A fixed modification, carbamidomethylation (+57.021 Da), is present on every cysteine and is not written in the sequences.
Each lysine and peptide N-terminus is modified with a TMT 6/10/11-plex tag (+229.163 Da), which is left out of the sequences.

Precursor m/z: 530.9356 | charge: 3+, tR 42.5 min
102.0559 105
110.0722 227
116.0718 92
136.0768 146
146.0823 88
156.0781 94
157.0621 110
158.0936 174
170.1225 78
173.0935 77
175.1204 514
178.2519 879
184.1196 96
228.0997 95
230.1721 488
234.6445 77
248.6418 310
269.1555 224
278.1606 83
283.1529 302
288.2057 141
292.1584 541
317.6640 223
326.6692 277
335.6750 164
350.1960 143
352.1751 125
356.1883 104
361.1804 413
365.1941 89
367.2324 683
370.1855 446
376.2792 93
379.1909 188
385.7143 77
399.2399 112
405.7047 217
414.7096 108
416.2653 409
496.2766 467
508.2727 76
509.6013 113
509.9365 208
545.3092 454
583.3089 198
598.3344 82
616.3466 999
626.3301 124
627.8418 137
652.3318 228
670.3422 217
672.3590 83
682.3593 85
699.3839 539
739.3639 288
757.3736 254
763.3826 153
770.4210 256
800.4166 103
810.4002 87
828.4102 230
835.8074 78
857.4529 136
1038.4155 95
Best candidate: HESSSAM[Oxidation]AEQLR (0.99)
Formula: C61[13C]4H108N19[15N]O24S
Error: +11.2 ppm
Share of listed intensity explained: 72%
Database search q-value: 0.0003
Source protein: Phage shock protein A, PspA (Dhaf_3317, B8G2I5)
Organism: Desulfitobacterium hafniense
Observed mass: 1589.785 Da
Termini: one end was not made by the enzyme
Assigned peaks: 175.1204 = y1; 288.2057 = y2; 416.2653 = y3; 545.3092 = y4; 616.3466 = y5; 763.3826 = y6; 367.2324 = b1; 184.1196 = b1 2+; 496.2766 = b2; 248.6418 = b2 2+; 583.3089 = b3; 292.1584 = b3 2+; 670.3422 = b4; 335.6750 = b4 2+; 757.3736 = b5; 379.1909 = b5 2+; 828.4102 = b6; 414.7096 = b6 2+; 158.0936 = y1-NH3; 399.2399 = y3-NH3; 598.3344 = y5-H2O; 699.3839 = y6-CH4SO; 770.4210 = y7-CH4SO; 857.4529 = y8-CH4SO; 283.1529 = b3-H2O 2+; 652.3318 = b4-H2O; 326.6692 = b4-H2O 2+; 739.3639 = b5-H2O; 370.1855 = b5-H2O 2+; 810.4002 = b6-H2O; 405.7047 = b6-H2O 2+; 800.4166 = a6; 509.6013 = prec-CH4SO 3+; 102.0559 = imm. E; 110.0722 = imm. H; 230.1721 = intact tag; 509.9365 = prec-CH4SO 3+ isotope

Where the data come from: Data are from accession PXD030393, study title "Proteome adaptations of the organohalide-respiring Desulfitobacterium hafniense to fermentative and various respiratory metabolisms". The sample was prepared from Desulfitobacterium hafniense DCB-2. Recorded for this sample: strain: DCB-2; material: cells; extract: OFF-Gel peptide fraction; fraction: 05. The digesting enzyme was trypsin. For these measurements the instrument was Orbitrap Fusion Lumos and fragmentation was done by HCD.